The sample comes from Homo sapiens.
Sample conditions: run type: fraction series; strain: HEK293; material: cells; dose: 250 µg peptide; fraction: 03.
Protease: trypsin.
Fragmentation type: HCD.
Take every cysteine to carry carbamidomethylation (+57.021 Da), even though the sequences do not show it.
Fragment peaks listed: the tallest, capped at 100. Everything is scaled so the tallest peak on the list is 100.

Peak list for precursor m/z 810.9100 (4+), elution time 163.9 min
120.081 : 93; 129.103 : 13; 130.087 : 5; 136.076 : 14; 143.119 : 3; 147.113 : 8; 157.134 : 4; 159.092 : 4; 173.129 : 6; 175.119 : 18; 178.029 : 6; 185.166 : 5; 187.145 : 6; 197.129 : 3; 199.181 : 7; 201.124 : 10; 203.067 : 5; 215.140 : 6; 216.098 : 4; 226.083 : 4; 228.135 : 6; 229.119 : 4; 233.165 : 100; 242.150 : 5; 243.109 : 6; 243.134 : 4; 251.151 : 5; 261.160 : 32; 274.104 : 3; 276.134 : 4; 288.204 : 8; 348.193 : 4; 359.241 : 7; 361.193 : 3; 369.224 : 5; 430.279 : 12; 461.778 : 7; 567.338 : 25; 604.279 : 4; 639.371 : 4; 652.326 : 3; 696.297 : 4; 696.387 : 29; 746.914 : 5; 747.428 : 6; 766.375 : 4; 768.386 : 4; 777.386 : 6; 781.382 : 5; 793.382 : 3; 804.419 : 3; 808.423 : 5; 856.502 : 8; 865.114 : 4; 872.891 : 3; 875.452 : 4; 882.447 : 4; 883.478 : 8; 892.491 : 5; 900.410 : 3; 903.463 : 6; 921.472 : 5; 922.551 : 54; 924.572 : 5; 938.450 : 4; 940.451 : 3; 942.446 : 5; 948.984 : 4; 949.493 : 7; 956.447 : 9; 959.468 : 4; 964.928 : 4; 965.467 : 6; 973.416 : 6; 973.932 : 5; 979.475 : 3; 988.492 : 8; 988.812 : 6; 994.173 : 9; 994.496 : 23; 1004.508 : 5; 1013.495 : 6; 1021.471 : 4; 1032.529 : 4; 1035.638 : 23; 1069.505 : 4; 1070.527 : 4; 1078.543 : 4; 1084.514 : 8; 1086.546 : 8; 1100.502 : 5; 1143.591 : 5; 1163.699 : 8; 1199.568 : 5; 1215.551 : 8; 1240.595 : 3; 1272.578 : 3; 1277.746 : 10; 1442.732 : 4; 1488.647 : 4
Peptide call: FLSDAN[+0.9840]GLHLFQMGTDSQNQILLEHAALR 0.85; or FLSDANGLHLFQMGTDSQNQILLEHAALR as its M+1 isotope 0.10
Modified residues: deamidation on N6; Formula: C142H222N40O45S; Source protein: Lysine-specific demethylase 3B (KDM3B, Q7LBC6); Protein positions: 147-175; Protein's organism: Homo sapiens; Precursor neutral mass: 3239.611 Da; Order taken from the database: F1-L2, D4-H9, F11-Q12, G14-T15, S17-Q18
Peak identities under the best match: y1 175.119, y2 288.204, y3 359.241, y4 430.279, y5 567.338, y6 696.387, y8 922.551, y8²⁺ 461.778, y9 1035.638, y10 1163.699, y11 1277.746, y11²⁺ 639.371, y13²⁺ 746.914, y14²⁺ 804.419, y16²⁺ 883.478, y17²⁺ 948.984, y19²⁺ 1086.546, y27³⁺ 994.173, b2 261.160, b3 348.193, b9 956.447, y18-NH3²⁺ 1004.508, b9-H2O 938.450, b11-NH3 1199.568, b18-NH3²⁺ 973.932, a2 233.165, int LS-CO 173.129, int LS 201.124, int SD 203.067, int LE-CO 215.140, int SQ 216.098, int QI 242.150, int QN 243.109, int LE 243.134, int LH 251.151, int SDA 274.104, int FQ 276.134, Imm-F 120.081, y17²⁺ isotope 949.493